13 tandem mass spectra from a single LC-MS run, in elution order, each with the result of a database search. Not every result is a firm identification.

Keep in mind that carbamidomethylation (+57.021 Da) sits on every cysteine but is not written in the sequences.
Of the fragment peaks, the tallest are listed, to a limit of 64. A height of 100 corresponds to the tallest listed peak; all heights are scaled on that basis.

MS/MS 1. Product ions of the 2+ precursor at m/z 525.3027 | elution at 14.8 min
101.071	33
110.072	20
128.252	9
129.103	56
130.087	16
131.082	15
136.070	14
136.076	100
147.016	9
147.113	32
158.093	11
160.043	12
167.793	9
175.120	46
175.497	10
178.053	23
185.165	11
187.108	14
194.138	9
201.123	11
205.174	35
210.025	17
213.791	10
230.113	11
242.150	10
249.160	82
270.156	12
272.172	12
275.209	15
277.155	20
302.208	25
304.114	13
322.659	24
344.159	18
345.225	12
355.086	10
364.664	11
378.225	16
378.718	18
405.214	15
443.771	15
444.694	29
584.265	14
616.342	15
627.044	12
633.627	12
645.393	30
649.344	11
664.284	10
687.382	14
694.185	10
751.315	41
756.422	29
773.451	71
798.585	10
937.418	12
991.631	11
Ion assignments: immonium Q 101.07, y_1-H2O 129.10, y_1-NH3 130.09, immonium Y 136.08, y_1 147.11, a_2 249.16, y_2 275.21, b_2 277.16, y_7-H2O 2+ 378.23, y_7-NH3 2+ 378.72, b_3 405.21, y_8 2+ 443.77, y_6 645.39, y_7-NH3 756.42, y_7 773.45
Peptide candidates:
1. YLQAEAVKK (0.80)

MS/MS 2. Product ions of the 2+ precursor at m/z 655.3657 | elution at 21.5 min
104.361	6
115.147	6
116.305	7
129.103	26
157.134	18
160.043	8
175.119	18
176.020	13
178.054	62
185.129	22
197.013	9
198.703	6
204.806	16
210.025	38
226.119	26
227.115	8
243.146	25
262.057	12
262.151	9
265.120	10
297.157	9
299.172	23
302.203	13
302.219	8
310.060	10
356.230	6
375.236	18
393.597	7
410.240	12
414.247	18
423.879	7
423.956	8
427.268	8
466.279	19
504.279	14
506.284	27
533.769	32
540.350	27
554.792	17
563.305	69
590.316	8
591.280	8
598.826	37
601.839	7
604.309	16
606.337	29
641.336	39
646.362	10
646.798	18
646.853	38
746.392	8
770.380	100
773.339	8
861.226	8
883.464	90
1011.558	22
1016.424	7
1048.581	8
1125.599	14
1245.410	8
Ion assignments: a_2 157.13, y_1 175.12, b_2 185.13, internal NK 243.15, y_2 262.15, b_3 299.17, internal NKI 356.23, y_3 375.24, b_4-NH3 410.24, b_4 427.27, y_4 504.28, y_8 2+ 506.28, b_5 540.35, y_9-NH3 2+ 554.79, y_9 2+ 563.31, y_10-NH3 2+ 590.32, y_10 2+ 598.83, y_5 641.34, precursor-H2O 2+ 646.36, precursor-NH3 2+ 646.85, y_6 770.38, y_7 883.46, y_8 1011.56, b_9 1048.58, y_9 1125.60
Peptide candidates:
1. LANKIEHELSR (0.99)
Matched intensity: 58%
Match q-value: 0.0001
Protein: Probable JmjC domain-containing histone demethylation protein 2C (JMJD1C, Q15652)
Taxon: Homo sapiens

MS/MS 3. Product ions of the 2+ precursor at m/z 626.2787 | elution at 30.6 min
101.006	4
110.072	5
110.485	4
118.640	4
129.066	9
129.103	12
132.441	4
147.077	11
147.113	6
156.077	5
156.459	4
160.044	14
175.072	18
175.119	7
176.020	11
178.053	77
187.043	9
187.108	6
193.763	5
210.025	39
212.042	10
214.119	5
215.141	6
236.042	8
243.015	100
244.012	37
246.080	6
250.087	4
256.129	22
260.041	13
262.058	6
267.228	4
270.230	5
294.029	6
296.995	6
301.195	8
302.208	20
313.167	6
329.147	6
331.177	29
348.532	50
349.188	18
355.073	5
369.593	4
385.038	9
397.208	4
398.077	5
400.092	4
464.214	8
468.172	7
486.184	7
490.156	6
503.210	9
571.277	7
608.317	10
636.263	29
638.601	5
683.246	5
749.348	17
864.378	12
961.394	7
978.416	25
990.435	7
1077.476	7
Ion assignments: none
Peptide candidates: no peptide assigned

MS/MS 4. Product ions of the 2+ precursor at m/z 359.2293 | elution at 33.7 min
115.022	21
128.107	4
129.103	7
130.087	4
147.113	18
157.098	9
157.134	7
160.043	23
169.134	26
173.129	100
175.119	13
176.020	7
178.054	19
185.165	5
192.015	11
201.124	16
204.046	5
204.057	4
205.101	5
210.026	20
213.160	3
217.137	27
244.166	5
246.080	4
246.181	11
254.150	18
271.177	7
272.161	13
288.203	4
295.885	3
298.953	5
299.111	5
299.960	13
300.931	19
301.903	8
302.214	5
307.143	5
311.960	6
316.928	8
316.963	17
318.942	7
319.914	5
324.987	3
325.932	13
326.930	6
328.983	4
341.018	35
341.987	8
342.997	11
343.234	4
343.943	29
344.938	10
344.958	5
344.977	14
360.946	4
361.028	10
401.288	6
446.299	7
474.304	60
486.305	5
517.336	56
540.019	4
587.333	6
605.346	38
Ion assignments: none
Peptide candidates: no peptide assigned

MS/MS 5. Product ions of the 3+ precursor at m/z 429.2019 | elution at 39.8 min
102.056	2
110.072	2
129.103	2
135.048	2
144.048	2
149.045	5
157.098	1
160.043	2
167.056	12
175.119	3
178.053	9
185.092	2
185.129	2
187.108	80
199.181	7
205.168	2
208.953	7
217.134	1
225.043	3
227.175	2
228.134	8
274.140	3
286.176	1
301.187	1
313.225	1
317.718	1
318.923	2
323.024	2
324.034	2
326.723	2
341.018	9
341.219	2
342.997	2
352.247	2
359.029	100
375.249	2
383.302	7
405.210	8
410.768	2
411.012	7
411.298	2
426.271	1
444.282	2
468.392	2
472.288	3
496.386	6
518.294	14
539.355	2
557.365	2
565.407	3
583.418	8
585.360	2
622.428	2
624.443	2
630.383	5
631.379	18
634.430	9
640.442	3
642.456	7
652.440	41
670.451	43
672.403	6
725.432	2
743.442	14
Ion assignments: none
Peptide candidates: no peptide assigned

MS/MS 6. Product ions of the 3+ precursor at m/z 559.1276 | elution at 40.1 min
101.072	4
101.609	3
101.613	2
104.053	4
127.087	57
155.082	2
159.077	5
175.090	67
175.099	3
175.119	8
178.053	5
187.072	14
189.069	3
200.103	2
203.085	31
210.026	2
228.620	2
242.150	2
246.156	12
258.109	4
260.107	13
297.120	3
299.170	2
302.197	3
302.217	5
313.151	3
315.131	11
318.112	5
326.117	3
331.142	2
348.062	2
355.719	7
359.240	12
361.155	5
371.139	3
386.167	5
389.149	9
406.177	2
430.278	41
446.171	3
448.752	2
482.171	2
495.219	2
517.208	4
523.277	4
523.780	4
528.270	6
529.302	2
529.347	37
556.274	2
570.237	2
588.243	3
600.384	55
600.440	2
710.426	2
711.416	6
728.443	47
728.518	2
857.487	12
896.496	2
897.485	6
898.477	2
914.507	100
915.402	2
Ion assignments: none
Peptide candidates: not identified

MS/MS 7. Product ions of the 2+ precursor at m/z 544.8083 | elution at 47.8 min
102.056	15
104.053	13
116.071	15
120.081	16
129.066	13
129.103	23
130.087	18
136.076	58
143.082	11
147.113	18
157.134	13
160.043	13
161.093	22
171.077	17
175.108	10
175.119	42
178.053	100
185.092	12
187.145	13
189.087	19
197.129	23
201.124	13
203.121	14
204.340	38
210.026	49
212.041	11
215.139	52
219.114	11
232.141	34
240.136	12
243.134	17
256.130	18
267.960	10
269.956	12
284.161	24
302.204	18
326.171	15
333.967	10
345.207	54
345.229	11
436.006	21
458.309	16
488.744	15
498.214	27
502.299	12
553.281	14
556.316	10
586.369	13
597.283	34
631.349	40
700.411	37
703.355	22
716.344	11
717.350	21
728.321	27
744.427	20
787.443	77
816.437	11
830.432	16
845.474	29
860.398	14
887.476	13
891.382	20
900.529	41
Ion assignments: a_2 161.09, b_2-H2O 171.08, y_1 175.12, b_2 189.09, y_2 232.14, b_3-H2O 284.16, y_4 458.31, y_5 586.37, y_6 700.41, y_7 787.44, y_8 900.53
Peptide candidates:
1. STLSNQLLGR (0.99)
Matched intensity: 23%
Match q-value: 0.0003
Protein: GTPase Era, mitochondrial (ERAL1, O75616)
Taxon: Homo sapiens

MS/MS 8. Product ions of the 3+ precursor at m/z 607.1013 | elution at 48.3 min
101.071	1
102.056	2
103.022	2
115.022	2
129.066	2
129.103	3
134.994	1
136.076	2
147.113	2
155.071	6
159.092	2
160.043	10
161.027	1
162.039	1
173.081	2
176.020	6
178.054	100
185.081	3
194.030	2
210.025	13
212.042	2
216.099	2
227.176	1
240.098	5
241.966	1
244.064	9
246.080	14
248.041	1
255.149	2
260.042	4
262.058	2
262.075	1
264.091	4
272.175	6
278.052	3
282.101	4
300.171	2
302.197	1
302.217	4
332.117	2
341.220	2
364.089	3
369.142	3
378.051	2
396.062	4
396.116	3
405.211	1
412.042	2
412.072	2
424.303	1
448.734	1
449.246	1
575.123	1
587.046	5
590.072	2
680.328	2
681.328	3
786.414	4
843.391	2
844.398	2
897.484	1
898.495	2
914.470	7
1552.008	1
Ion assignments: none
Peptide candidates: unassigned

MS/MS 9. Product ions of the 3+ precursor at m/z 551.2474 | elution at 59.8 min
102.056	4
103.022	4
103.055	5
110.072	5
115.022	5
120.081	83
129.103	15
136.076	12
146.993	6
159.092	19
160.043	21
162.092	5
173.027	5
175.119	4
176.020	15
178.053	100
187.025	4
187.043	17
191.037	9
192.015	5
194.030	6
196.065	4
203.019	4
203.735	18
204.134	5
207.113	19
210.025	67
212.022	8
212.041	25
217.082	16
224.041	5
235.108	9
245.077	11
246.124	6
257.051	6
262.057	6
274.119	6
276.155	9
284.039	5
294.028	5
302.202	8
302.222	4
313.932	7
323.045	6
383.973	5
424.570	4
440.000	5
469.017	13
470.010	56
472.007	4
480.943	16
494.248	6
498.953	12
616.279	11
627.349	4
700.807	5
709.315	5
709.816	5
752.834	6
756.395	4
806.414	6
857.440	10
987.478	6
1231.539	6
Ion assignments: immonium E 102.06, immonium F 120.08, immonium Y 136.08, immonium W 159.09, a_2 207.11, b_2 235.11, y_2 276.16, y_7 2+ 494.25, y_9 2+ 616.28, y_10-NH3 2+ 700.81, y_10 2+ 709.32, y_10 2+ isotope 709.82, b_11 2+ 752.83, y_6-H2O 806.41, y_7 987.48, y_9 1231.54
Peptide candidates:
1. FSWDEYEQYKKE (0.90)
Matched intensity: 26%
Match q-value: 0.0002
Protein: Interleukin-1 receptor-associated kinase 3 (IRAK3, Q9Y616)
Taxon: Homo sapiens

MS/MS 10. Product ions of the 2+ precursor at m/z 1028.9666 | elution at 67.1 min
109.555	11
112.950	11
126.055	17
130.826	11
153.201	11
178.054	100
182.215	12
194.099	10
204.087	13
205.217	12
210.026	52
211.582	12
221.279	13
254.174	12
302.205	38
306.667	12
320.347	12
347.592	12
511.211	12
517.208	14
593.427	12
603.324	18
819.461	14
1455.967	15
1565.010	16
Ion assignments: none
Peptide candidates: unidentified

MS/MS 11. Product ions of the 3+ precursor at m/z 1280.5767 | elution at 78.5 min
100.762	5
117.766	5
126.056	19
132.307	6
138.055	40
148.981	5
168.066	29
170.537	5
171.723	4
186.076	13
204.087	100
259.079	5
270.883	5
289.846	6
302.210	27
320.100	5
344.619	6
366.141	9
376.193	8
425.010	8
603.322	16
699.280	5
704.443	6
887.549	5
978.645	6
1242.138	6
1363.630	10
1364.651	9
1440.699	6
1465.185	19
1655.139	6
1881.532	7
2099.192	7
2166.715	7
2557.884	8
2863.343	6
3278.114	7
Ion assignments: none
Peptide candidates: unassigned

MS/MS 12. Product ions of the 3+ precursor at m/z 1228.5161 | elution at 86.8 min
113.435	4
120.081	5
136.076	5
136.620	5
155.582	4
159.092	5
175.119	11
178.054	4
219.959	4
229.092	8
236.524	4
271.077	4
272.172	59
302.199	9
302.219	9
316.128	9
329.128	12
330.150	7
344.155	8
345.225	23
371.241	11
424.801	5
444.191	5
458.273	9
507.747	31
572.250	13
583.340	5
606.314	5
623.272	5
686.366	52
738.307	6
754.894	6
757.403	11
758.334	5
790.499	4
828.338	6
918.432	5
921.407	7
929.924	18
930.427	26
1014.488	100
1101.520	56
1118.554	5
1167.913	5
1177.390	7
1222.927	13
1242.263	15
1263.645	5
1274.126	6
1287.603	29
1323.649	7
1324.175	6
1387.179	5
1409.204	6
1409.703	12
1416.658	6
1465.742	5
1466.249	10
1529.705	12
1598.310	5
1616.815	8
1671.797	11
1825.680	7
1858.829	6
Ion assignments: immonium Y 136.08, immonium W 159.09, y_1 175.12, b_2 229.09, y_2 272.17, b_3 316.13, internal PCA 329.13, internal PMT 330.15, internal TNQ 344.16, y_3 371.24, internal NPMT 444.19, y_4 458.27, y_9 2+ 507.75, internal PMTNQ 572.25, y_6 686.37, y_7 757.40, internal PMTNQW 758.33, y_16-NH3 2+ 921.41, y_16 2+ 929.92, y_16 2+ isotope 930.43, y_9 1014.49, y_10 1101.52, y_11 1287.60, y_13 1529.71, b_17 1825.68, y_16 1858.83
Peptide candidates:
1. NNSPDGNTDSSALDCYNPMTNQWSPCAPMSVPR (0.90)
Matched intensity: 67%
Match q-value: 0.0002
Protein: Kelch-like ECH-associated protein 1 (KEAP1, Q14145)
Taxon: Homo sapiens

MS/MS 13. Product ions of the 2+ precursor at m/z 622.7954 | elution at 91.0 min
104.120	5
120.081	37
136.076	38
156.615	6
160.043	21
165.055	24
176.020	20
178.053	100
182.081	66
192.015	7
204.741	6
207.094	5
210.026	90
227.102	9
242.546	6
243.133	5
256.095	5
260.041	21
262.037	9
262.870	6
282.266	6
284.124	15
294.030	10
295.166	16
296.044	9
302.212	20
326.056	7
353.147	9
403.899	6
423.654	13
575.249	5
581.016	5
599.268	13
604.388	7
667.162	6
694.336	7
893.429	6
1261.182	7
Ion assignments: none
Peptide candidates: no confident match

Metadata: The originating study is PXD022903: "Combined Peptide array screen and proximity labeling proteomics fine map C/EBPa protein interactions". Organism: Homo sapiens. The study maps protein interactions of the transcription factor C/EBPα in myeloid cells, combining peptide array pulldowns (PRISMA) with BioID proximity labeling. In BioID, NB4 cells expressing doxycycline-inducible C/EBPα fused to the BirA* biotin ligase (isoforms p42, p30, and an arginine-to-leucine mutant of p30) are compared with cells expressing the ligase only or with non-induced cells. The sample: strain: NB4; material: cells; extract: neutravidin pulldown of biotinylated proteins; method: BioID, label-free DDA, Q Exactive HF-X. Proteins were digested with trypsin. Fragmentation method: HCD.